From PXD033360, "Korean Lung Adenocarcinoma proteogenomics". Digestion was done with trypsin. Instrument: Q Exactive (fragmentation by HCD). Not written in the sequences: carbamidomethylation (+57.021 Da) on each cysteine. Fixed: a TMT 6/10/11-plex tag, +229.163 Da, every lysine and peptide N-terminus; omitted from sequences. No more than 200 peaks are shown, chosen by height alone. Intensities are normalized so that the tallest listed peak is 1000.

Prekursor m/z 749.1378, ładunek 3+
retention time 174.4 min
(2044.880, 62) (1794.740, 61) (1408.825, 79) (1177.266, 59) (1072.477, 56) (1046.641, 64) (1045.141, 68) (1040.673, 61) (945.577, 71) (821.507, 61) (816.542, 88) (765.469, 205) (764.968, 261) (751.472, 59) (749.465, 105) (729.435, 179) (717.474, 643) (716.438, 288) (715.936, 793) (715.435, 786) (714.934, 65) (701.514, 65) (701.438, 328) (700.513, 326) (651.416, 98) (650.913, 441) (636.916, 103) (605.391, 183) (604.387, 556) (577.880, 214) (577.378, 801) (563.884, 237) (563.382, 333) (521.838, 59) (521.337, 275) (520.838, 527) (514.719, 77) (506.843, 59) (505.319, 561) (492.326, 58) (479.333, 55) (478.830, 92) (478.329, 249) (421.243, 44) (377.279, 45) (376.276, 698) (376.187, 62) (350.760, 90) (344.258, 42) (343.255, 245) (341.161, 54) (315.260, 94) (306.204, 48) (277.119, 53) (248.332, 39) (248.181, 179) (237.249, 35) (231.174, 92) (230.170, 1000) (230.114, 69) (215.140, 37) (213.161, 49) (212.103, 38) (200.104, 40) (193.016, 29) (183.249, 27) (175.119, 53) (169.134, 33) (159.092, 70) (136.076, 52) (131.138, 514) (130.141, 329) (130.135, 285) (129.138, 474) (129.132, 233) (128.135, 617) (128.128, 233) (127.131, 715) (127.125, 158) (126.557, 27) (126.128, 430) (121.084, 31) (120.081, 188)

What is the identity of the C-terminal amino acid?
Lysine, symbol K.

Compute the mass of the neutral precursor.
Neutral mass = 3 × (m/z − 1.00728) = 2244.392 Da.

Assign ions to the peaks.
376.276	y(1) +K
505.319	y(2) +E
604.387	y(3) +V
717.474	y(4) +L
816.542	y(5) +V
945.577	y(6) +E
343.255	b(1) +L
700.513	b(2) +K
350.760	b(2)++
492.326	b(4)++ +PW
1040.673	b(5) +G
520.838	b(5)++
577.378	b(6)++ +L
650.913	b(7)++ +F
715.435	b(8)++ +E
764.968	b(9)++ +V
821.507	b(10)++ +L
315.260	a(1)
213.161	internal-VL
277.119	internal-FE
341.161	internal-PWG
376.187	internal-FEV
120.081	imm(F)
159.092	imm(W)
230.170	tag ion
126.128	reporter
127.125	reporter
127.131	reporter
128.128	reporter
128.135	reporter
129.132	reporter
129.138	reporter
130.135	reporter
130.141	reporter
131.138	reporter
121.084	imm(F) 13C
231.174	tag ion 13C
344.258	b(1) 13C
377.279	y(1) 13C
521.337	b(5)++ 13C
521.838	b(5)++ 13C2
577.880	b(6)++ 13C
605.391	y(3) 13C
651.416	b(7)++ 13C
701.514	b(2) 13C
715.936	b(8)++ 13C
716.438	b(8)++ 13C2
765.469	b(9)++ 13C

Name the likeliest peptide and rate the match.
#1 LKPWGLFEVLVEK	0.99

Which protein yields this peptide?
SRSF protein kinase 1 (SRPK1, Q96SB4), residues 603 to 615.